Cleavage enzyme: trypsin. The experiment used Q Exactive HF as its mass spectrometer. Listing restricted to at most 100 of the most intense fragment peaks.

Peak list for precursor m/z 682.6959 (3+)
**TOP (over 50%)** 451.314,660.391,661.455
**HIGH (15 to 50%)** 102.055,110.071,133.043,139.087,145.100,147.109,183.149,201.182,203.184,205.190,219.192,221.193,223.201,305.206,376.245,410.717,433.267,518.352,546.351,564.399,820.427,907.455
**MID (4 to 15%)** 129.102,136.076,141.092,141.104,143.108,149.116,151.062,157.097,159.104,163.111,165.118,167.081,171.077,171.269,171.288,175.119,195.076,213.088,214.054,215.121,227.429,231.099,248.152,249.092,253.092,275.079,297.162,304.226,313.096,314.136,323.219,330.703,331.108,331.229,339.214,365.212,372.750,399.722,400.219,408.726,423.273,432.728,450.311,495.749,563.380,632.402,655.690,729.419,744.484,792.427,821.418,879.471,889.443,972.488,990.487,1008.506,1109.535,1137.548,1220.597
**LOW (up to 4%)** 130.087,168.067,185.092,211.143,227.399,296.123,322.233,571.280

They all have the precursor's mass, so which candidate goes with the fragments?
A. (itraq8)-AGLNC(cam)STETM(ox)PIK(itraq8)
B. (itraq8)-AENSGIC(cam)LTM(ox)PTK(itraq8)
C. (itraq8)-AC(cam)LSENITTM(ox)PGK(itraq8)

Option: A; peptide: (itraq8)-AGLNC(cam)STETM(ox)PIK(itraq8).

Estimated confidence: very high
Assigned peaks: y3 = 661.455, y1 = 451.314, b4 = 660.391, b1 = 376.245, b2 = 433.267, b3 = 546.351, b5 = 820.427, immonium C(cam) = 133.043, y2 = 564.399, b6 = 907.455, immonium E = 102.055, a3 = 518.352, y3++ = 331.229, b6-H2O = 889.443, b8 = 1137.548, b7-H2O = 990.487, a5 = 792.427, b7 = 1008.506, b9-H2O = 1220.597, a4 = 632.402, y4-CH4SO = 744.484